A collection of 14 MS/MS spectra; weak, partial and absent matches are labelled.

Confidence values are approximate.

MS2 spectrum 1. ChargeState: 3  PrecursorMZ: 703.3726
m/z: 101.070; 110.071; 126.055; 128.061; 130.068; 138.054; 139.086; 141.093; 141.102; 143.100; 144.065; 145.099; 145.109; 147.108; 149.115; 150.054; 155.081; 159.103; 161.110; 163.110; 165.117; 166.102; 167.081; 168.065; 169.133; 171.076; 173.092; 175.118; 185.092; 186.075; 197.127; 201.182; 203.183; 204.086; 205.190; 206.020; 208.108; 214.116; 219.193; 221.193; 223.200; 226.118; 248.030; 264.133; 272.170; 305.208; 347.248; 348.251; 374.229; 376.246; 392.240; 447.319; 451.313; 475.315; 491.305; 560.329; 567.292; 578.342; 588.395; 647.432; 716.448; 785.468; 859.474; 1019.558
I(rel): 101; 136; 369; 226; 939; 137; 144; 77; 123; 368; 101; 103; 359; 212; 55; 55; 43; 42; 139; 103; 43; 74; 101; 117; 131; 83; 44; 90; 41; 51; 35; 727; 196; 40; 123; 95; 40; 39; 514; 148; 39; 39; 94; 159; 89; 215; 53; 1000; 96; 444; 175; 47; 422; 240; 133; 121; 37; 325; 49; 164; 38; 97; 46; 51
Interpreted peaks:
intact tag 305.208
b1 392.240
y1 451.313
b2 491.305
b3-H2O 560.329
b3 578.342
y3 647.432
y4-H3PO4 716.448
b6-H2O 859.474
b8 1019.558
Top candidate: [+304.2054]-SVSPTTAATSSS[+79.9663]PVK[+304.2054]
Match confidence: 40%
Other contenders: [+304.2054]-SVSPTTAATS[+79.9663]SSPVK[+304.2054] - 15%; [+304.2054]-SVSPTTAAT[+79.9663]SSSPVK[+304.2054] - 15%; [+304.2054]-SVSPTTAATSS[+79.9663]SPVK[+304.2054] - 10%
The fragments leave the site open.
Precursor neutral mass: 2107.096 Da

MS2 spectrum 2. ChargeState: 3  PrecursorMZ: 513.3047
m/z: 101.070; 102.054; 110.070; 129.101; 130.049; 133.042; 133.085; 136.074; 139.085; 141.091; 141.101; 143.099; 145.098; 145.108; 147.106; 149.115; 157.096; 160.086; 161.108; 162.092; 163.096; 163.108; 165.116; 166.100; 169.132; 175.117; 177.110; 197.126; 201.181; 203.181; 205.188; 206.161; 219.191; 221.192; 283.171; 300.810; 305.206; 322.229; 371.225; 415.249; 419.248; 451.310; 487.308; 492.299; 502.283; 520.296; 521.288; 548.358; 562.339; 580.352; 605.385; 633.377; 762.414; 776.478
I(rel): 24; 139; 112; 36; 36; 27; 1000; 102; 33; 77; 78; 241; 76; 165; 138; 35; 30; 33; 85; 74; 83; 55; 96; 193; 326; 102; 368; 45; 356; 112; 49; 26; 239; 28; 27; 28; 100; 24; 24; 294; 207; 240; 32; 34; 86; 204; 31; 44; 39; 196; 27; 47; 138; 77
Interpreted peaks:
imm. E 102.054
intact tag 305.206
b1 419.248
y1 451.310
a2 492.299
b2-H2O 502.283
b2 520.296
y2-H2O 562.339
y2 580.352
a3 605.385
b3 633.377
b4 762.414
y4 776.478
Top candidate: [+304.2054]-NTLEPVEK[+304.2054]
Match confidence: 99%
Other contenders: -
PTMs: an iTRAQ 8-plex tag on the N-terminus and an iTRAQ 8-plex tag on K8
Elemental formula: C54[13C]14H116N16[15N]2O21
Error: -3.3 ppm
Backbone bonds with an ion: 6 of 7
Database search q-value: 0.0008
From protein: Heat shock protein 68 (Hsp68, O97125)
Location: 310-317
Precursor neutral mass: 1536.892 Da

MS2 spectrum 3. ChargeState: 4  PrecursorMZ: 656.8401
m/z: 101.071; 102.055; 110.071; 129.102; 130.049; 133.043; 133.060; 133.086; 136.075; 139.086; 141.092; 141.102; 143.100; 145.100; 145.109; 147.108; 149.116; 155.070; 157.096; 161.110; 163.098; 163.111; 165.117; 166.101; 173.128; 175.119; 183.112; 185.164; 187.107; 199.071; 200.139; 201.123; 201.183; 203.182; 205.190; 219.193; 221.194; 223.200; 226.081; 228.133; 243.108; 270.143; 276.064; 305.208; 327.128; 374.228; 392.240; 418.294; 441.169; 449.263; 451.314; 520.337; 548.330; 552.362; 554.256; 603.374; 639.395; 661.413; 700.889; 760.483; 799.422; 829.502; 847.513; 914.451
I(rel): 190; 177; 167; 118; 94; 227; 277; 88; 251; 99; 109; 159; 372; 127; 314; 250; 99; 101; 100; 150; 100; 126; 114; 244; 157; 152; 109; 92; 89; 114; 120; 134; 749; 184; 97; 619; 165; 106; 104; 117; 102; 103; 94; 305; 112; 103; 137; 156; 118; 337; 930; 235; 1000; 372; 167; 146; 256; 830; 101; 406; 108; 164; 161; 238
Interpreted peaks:
imm. Q 101.071
imm. E 102.055
imm. C(cam) 133.043
intact tag 305.208
b1 392.240
b2 449.263
y1 451.314
a3 520.337
b3 548.330
y2 552.362
y3 639.395
b4 661.413
b5 760.483
y4 799.422
b6-H2O 829.502
b6 847.513
y5 914.451
Top candidate: [+304.2054]-SGVLVSLS[+79.9663]EQNLVDC[+57.0215]STK[+304.2054]
Match confidence: 95%
Other contenders: -
PTMs: an iTRAQ 8-plex tag on the N-terminus, phosphorylation on S8, carbamidomethylation on C15 and an iTRAQ 8-plex tag on K18
Elemental formula: C94[13C]14H187N28[15N]2O40PS
Error: -2.9 ppm
Backbone bonds with an ion: 11 of 17
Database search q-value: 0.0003
Precursor neutral mass: 2623.331 Da

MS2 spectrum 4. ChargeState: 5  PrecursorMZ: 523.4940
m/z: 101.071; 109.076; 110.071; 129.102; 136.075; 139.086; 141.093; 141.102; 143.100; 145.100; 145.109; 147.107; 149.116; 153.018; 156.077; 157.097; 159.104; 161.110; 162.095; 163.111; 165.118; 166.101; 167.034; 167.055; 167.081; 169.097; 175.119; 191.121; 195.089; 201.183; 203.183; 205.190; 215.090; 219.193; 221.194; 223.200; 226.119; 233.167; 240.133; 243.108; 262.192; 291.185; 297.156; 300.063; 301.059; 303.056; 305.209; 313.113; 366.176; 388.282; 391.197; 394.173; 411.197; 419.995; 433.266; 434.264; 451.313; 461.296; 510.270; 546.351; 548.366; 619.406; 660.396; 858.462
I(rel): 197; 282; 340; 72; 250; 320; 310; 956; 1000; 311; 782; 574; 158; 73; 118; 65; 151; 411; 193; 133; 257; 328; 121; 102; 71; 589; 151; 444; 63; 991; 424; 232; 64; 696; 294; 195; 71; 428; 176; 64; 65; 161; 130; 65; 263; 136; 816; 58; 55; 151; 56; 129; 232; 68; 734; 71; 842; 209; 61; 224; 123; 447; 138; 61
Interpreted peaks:
imm. Q 101.071
intact tag 305.209
b1 433.266
y1 451.313
b2 546.351
y3 619.406
b3 660.396
b5-H3PO4 858.462
Top candidate: [+304.2054]-QINES[+79.9663]PK[+304.2054]PAAGNVPAK[+304.2054]
Match confidence: 90%
Other contenders: -
PTMs: an iTRAQ 8-plex tag on the N-terminus, phosphorylation on S5, an iTRAQ 8-plex tag on K7 and an iTRAQ 8-plex tag on K16
Elemental formula: C91[13C]21H190N30[15N]3O35P
Error: -4.6 ppm
Backbone bonds with an ion: 5 of 15
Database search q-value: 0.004
From protein: Protein no-on-transient A (nonA-l, Q7JPC7)
Location: 122-137
Precursor neutral mass: 2612.434 Da

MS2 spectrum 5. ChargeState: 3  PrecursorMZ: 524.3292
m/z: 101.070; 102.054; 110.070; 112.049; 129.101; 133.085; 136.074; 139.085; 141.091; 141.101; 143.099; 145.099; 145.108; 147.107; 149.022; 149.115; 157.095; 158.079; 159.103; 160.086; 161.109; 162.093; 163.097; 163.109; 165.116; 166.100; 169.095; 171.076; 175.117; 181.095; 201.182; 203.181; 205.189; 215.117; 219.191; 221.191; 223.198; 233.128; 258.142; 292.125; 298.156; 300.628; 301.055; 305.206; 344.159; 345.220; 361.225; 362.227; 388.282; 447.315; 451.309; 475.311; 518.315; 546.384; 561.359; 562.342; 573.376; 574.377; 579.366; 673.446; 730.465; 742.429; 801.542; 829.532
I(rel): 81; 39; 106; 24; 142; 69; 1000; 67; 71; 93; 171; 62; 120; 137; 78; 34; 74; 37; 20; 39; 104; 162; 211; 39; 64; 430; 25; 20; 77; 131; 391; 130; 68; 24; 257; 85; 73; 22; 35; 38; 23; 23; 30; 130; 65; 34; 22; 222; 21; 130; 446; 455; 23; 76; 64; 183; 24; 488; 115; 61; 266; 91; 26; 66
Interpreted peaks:
imm. Q 101.070
int VG-CO 129.101
imm. Y 136.074
int VG 157.095
int YQ 292.125
intact tag 305.206
b1 362.227
a2 447.315
y1 451.309
b2 475.311
precursor-H2O+++ 518.315
a3 546.384
y2-H2O 561.359
y2-NH3 562.342
b3 574.377
y2 579.366
b4 673.446
b5 730.465
y3 742.429
a6 801.542
b6 829.532
Top candidate: [+304.2054]-GLVVGVYQK[+304.2054]
Match confidence: 99%
Other contenders: -
PTMs: an iTRAQ 8-plex tag on the N-terminus and an iTRAQ 8-plex tag on K9
Elemental formula: C59[13C]14H123N17[15N]2O18
Error: -2.9 ppm
Backbone bonds with an ion: 8 of 8
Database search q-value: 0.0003
From protein: Cytosol aminopeptidase (S-Lap4, Q95R35)
Location: 37-45
Precursor neutral mass: 1569.966 Da

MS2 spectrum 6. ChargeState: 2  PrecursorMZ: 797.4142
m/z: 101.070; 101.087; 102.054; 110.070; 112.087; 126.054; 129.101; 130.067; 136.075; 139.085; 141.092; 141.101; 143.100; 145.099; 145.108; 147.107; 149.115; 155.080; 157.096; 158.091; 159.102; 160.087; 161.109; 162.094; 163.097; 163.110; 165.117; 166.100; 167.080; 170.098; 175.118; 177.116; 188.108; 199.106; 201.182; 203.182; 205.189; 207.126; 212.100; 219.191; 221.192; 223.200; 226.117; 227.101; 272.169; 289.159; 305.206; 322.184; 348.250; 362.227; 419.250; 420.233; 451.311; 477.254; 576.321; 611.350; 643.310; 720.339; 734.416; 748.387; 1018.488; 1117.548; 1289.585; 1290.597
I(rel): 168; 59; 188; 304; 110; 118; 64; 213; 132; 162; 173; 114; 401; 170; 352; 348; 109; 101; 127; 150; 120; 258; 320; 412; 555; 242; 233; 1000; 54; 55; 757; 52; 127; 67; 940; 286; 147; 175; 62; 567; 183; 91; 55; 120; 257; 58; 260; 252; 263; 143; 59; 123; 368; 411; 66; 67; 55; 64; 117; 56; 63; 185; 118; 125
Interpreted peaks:
imm. E 102.054
imm. R-NH3 112.087
y1-NH3 158.091
y1 175.118
intact tag 305.206
y2 322.184
b1 362.227
b2 477.254
b3 576.321
y10 1018.488
y11 1117.548
Top candidate: [+304.2054]-GDVGPGAGEVEFR
Match confidence: 90%
Other contenders: -
PTMs: an iTRAQ 8-plex tag on the N-terminus
Elemental formula: C62[13C]7H108N19[15N]O23
Error: +2.3 ppm
Backbone bonds with an ion: 5 of 12
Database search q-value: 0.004
Precursor neutral mass: 1592.814 Da

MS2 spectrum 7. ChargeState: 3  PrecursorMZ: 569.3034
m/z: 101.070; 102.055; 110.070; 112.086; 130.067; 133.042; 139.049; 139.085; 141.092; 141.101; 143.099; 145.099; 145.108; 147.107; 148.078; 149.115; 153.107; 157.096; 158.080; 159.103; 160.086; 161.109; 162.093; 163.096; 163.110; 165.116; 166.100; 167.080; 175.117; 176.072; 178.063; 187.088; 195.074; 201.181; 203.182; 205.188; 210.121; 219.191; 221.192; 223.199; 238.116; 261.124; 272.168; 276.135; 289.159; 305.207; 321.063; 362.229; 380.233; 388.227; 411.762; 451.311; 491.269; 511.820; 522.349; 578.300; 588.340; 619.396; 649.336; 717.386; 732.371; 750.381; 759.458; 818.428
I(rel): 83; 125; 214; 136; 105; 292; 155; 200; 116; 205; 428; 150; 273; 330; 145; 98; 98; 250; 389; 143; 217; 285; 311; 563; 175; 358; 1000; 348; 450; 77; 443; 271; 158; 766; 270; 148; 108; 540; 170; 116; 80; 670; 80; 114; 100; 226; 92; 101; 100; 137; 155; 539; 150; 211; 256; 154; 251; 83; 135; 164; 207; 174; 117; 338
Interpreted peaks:
imm. E 102.055
intact tag 305.207
b1 362.229
y5-H3PO4++ 380.233
y1 451.311
b2 491.269
y2 522.349
b3 578.300
y3 619.396
b4 649.336
b5-H2O 732.371
b5 750.381
y5-H3PO4 759.458
Top candidate: [+304.2054]-GESATVAS[+79.9663]PAK[+304.2054]
Match confidence: 90%
Other contenders: -
PTMs: an iTRAQ 8-plex tag on the N-terminus, phosphorylation on S8 and an iTRAQ 8-plex tag on K11
Elemental formula: C56[13C]14H121N18[15N]2O26P
Error: -1.5 ppm
Backbone bonds with an ion: 8 of 10
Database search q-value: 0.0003
From protein: histidine--tRNA ligase (HisRS, Q8IQX8)
Location: 387-397
Precursor neutral mass: 1704.888 Da

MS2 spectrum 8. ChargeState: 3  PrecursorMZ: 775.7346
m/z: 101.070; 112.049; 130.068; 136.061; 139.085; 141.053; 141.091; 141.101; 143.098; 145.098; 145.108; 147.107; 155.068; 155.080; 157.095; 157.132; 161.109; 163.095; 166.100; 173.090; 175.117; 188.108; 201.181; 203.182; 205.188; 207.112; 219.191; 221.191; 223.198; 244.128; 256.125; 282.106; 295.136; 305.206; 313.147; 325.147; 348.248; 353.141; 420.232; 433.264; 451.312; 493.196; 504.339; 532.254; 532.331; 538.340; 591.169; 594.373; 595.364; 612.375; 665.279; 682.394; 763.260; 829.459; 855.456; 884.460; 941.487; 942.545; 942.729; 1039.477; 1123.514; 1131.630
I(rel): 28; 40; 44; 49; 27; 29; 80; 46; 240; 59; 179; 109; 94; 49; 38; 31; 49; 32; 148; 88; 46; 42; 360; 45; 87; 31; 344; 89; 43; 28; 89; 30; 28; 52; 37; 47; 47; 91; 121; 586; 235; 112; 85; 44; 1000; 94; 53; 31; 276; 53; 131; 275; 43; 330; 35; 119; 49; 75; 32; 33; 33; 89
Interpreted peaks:
imm. Q 101.070
int TA-H2O 155.080
int TA 173.090
int ATA 244.128
intact tag 305.206
b1 433.264
y1 451.312
a2 504.339
b2 532.331
y2 538.340
y3 595.364
y4 682.394
y5 829.459
b6-H3PO4 884.460
b7-H3PO4 941.487
y6 942.545
Top candidate: [+304.2054]-QVPDS[+79.9663]AGTATAIFSGSK[+304.2054]
Match confidence: 95%
Other contenders: -
PTMs: an iTRAQ 8-plex tag on the N-terminus, phosphorylation on S5 and an iTRAQ 8-plex tag on K17
Elemental formula: C84[13C]14H162N25[15N]2O35P
Error: -2.4 ppm
Backbone bonds with an ion: 8 of 16
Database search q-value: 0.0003
From protein: Alkaline phosphatase 4 (Alp4, Q24238)
Location: 140-156
Precursor neutral mass: 2324.182 Da

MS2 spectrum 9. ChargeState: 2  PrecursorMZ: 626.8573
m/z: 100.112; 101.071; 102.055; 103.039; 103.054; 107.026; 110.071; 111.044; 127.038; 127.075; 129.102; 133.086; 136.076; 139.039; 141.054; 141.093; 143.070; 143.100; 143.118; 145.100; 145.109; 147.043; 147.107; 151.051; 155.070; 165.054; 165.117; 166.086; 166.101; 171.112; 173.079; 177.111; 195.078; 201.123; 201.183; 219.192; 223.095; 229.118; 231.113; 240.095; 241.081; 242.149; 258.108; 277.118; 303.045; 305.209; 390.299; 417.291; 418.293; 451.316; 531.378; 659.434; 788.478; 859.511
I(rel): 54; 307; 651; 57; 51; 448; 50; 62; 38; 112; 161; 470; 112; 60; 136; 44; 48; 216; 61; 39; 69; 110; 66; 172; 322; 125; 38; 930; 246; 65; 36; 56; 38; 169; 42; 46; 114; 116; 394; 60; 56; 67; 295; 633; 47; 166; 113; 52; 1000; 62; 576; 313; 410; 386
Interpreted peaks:
imm. Q 101.071
imm. E 102.055
int AV-CO 143.118
y1 166.086
int AV 171.112
int VE-CO 201.123
int VE 229.118
int QE-H2O 240.095
int IQ 242.149
int QE 258.108
y2-H2O 277.118
intact tag 305.209
a1 390.299
b1 418.293
b2 531.378
b3 659.434
b4 788.478
b5 859.511
Top candidate: [+304.2054]-LIQEAVEF
Match confidence: 99%
Other contenders: -
PTMs: an iTRAQ 8-plex tag on the N-terminus
Elemental formula: C51[13C]7H93N12[15N]O17
Error: -1.4 ppm
Backbone bonds with an ion: 6 of 7
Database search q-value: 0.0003
From protein: Fructose-bisphosphate aldolase (Aldol, Q9VBF5)
Location: 357-364
Precursor neutral mass: 1251.700 Da

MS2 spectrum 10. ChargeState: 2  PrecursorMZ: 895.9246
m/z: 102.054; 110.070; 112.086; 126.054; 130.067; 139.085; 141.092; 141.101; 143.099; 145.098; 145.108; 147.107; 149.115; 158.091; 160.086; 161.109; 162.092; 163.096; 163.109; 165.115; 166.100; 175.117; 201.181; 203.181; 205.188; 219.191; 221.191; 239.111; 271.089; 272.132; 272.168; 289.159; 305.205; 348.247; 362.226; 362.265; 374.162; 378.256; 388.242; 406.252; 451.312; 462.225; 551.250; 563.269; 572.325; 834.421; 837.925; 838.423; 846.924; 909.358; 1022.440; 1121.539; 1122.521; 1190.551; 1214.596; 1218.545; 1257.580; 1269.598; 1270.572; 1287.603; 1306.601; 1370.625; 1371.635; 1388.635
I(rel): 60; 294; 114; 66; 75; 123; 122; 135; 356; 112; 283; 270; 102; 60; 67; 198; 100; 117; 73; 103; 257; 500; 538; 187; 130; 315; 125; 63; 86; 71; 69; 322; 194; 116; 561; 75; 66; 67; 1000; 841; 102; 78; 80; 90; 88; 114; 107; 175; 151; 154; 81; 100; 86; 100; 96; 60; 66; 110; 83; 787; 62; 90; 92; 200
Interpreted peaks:
imm. E 102.054
imm. R-NH3 112.086
y1-NH3 158.091
y1 175.117
y3-NH3 374.162
a1 378.256
b1 406.252
y4 462.225
y5 563.269
b3-H3PO4 572.325
y8 834.421
precursor-H3PO4++ 846.924
y11 1121.539
y12-H3PO4 1190.551
y13-H3PO4 1287.603
Top candidate: [+304.2054]-TPS[+79.9663]GTEASLTASER
Match confidence: 95%
Other contenders: -
PTMs: an iTRAQ 8-plex tag on the N-terminus and phosphorylation on S3
Elemental formula: C63[13C]7H120N20[15N]O31P
Error: -3.1 ppm
Backbone bonds with an ion: 6 of 13
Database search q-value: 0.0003
Precursor neutral mass: 1789.835 Da

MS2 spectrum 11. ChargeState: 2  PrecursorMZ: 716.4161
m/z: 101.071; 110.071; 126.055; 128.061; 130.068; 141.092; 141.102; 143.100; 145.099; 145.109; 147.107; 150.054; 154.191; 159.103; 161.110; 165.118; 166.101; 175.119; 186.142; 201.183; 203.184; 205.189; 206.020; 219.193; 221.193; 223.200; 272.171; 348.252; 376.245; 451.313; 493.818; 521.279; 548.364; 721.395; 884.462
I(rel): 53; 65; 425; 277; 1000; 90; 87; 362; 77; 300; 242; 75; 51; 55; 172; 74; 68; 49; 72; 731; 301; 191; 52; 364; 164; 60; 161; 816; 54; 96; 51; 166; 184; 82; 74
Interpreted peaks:
y1 451.313
b2 521.279
y2 548.364
b4 721.395
b5 884.462
Top candidate: [+304.2054]-TDSLYPK[+304.2054]
Match confidence: 90%
Other contenders: -
PTMs: an iTRAQ 8-plex tag on the N-terminus and an iTRAQ 8-plex tag on K7
Elemental formula: C51[13C]14H106N14[15N]2O19
Error: -3.8 ppm
Backbone bonds with an ion: 4 of 6
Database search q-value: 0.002
Precursor neutral mass: 1430.818 Da

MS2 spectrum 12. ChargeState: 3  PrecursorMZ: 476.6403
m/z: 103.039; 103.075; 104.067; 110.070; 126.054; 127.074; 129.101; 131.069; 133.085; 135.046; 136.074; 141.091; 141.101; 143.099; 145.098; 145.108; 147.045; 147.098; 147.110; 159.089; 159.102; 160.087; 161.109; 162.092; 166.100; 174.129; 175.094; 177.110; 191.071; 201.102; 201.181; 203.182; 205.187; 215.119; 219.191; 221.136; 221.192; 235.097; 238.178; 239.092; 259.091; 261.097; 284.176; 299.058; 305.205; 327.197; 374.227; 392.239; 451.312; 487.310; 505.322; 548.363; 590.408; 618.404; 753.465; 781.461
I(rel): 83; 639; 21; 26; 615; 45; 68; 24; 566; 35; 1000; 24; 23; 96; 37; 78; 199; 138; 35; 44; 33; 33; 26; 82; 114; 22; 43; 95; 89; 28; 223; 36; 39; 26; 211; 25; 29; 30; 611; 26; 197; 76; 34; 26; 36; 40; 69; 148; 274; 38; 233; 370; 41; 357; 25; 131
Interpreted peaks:
imm. Y 136.074
b1 392.239
y1 451.312
b2-H2O 487.310
b2 505.322
y2 548.363
a3 590.408
b3 618.404
b4 781.461
Top candidate: [+304.2054]-SLLYVPK[+304.2054]
Match confidence: 99%
Other contenders: -
PTMs: an iTRAQ 8-plex tag on the N-terminus and an iTRAQ 8-plex tag on K7
Elemental formula: C54[13C]14H114N14[15N]2O16
Error: -1.3 ppm
Backbone bonds with an ion: 6 of 6
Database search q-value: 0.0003
From protein: Heat shock protein 83 (Gp93, Q9VAY2)
Location: 385-391
Precursor neutral mass: 1426.899 Da

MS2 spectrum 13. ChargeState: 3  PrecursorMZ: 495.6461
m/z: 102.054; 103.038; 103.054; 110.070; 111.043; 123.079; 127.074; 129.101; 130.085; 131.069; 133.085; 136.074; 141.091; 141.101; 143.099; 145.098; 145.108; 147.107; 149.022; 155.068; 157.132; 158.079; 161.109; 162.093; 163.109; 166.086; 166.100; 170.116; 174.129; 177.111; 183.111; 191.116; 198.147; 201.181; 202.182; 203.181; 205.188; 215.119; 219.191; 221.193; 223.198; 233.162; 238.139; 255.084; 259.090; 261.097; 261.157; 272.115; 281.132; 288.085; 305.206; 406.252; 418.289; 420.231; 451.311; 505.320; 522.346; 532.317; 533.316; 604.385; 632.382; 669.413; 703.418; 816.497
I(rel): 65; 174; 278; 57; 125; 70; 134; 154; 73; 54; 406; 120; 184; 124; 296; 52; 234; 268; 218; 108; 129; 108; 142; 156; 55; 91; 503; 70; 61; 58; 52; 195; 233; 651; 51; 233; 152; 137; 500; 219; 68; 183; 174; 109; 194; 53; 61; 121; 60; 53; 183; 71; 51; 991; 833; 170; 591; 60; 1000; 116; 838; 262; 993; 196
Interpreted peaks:
intact tag 305.206
b1 420.231
y1 451.311
a2 505.320
y2 522.346
b2 533.316
a3 604.385
b3 632.382
y3 669.413
b4 703.418
b5 816.497
Top candidate: [+304.2054]-DLVALFAK[+304.2054]
Match confidence: 99%
Other contenders: -
PTMs: an iTRAQ 8-plex tag on the N-terminus and an iTRAQ 8-plex tag on K8
Elemental formula: C56[13C]14H117N15[15N]2O17
Error: -4.0 ppm
Backbone bonds with an ion: 7 of 7
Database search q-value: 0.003
From protein: DNA-binding protein modulo (mod, P13469)
Location: 190-197
Precursor neutral mass: 1483.916 Da

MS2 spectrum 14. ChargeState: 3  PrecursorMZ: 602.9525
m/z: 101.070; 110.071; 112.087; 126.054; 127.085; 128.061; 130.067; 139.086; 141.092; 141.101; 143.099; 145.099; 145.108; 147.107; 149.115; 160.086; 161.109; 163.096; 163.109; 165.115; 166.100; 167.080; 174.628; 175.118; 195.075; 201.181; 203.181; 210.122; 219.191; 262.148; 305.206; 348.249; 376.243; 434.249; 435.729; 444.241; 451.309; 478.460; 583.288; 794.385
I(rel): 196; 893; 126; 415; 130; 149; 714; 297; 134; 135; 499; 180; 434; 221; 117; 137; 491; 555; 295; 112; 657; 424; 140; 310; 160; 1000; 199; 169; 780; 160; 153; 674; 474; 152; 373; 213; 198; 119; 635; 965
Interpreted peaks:
imm. H 110.071
imm. R-NH3 112.087
y1 175.118
y2 262.148
a1 348.249
b1 376.243
y5 583.288
y7 794.385
Top candidate: [+304.2054]-ATSNAS[+79.9663]PPNPSHSR
Match confidence: 65%
Other contenders: [+304.2054]-ATS[+79.9663]NASPPNPSHSR - 15%; [+304.2054]-AT[+79.9663]SNASPPNPSHSR - 10%
The fragments leave the site open.
From protein: LD28380p (anon-WO0140519.52, Q8SWW4)
Location: 968-981
Precursor neutral mass: 1805.836 Da

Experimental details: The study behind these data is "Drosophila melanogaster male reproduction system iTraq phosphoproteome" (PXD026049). Organism(s): Drosophila melanogaster. The digestion used trypsin. The instrument was Q Exactive HF, and the fragmentation method was HCD.